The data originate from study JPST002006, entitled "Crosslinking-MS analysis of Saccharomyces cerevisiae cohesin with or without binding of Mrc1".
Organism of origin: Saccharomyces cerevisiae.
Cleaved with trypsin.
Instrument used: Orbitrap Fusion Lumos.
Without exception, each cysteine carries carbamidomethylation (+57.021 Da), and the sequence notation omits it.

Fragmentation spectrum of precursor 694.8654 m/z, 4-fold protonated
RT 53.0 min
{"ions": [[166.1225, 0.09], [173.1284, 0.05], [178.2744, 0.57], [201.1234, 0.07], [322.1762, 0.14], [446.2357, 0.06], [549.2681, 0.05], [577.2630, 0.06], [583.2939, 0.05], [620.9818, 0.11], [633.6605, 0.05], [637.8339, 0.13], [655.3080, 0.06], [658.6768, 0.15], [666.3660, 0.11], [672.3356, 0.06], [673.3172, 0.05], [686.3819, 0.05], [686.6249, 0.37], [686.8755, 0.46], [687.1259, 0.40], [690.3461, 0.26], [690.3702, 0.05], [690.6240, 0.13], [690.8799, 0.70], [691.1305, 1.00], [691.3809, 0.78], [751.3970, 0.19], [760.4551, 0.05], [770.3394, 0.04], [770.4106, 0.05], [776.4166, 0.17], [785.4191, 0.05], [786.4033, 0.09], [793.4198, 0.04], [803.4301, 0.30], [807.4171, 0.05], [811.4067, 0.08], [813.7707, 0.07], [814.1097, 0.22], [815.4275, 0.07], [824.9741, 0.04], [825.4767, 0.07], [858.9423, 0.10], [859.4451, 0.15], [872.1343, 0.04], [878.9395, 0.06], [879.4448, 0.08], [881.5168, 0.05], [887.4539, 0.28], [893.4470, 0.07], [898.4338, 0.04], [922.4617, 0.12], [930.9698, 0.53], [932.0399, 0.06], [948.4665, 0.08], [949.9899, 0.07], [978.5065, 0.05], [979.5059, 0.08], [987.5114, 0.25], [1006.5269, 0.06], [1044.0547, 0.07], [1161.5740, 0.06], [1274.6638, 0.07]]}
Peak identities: 446.2357 [y4], 583.2939 [y5 +H], 811.4067 [y7 +DI], 948.4665 [y8 +H], 1161.5740 [y10 +NV], 1274.6638 [y11 +L], 637.8339 [y11++], 751.3970 [y13++ +NI], 815.4275 [y14++ +Q], 858.9423 [y15++ +S], 887.4539 [y16++ +G], 930.9698 [y17++ +S], 620.9818 [y17+++], 987.5114 [y18++ +I], 658.6768 [y18+++], 1044.0547 [y19++ +I], 859.4451 [y23+++], 201.1234 [b2 +LS], 577.2630 [b5 +NDF], 690.3461 [b6 +L], 803.4301 [b7 +I], 878.9395 [y16-NH3++], 922.4617 [y17-NH3++], 978.5065 [y18-H2O++], 672.3356 [b6-H2O], 673.3172 [b6-NH3], 785.4191 [b7-H2O], 786.4033 [b7-NH3], 173.1284 [a2], 549.2681 [a5], 879.4448 [y16-NH3++ 13C]
ID: LSNDFLIISGSQNILNVHDIHQNGK
Assignment confidence: almost certain
Competing matches: n/a
Elemental formula: C121H194N36O39
Theoretical neutral mass: 2775.4304 Da
Mass error: +0.8 ppm
Matched intensity: 38%
Backbone bonds with an ion: 15 of 24
Protein match: SPS-sensor component PTR3 (PTR3, P43606)
Taxon: Saccharomyces cerevisiae
Observed mass: 2775.432 Da
Residues the ladder does not order: L1-S2, N3-F5, N13-I14, N16-V17, D19-I20, Q22-K25